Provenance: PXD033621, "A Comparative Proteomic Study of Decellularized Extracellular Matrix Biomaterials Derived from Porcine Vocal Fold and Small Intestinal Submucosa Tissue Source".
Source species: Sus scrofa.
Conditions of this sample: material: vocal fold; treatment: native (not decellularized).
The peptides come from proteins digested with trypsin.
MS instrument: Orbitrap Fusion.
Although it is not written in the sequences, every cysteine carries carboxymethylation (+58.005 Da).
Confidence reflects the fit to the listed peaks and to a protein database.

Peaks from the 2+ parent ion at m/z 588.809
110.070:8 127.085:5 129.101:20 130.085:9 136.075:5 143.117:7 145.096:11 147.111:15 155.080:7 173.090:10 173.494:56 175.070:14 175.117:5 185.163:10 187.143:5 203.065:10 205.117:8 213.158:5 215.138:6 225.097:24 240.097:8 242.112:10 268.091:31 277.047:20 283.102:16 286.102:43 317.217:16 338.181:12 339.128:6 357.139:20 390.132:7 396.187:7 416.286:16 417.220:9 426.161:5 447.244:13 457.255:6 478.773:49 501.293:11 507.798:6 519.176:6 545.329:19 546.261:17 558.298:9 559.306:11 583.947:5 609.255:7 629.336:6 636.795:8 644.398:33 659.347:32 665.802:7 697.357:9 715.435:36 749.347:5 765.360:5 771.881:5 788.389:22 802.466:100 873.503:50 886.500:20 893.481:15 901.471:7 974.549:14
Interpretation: DSTASAVEVGLK
Match confidence: high
Modified residues: none | Intensity explained: 49% | Backbone bonds with an ion: 9 of 11 | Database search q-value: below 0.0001 | Neutral mass: 1175.603 Da
Ions assigned: 802.466 y8+, 873.503 y9+, 478.773 y10-H2O++, 286.102 b3-H2O+, 715.435 y7+, 644.398 y6+, 129.101 y1-H2O+, 357.139 b4-H2O+, 545.329 y5+, 317.217 y3+, 416.286 y4+, 147.111 y1+, 974.549 y10+, 175.070 a2+, 145.096 int(TA-CO), 203.065 b2+, 173.090 int(TA), 130.085 y1-NH3+, 155.080 int(TA-H2O)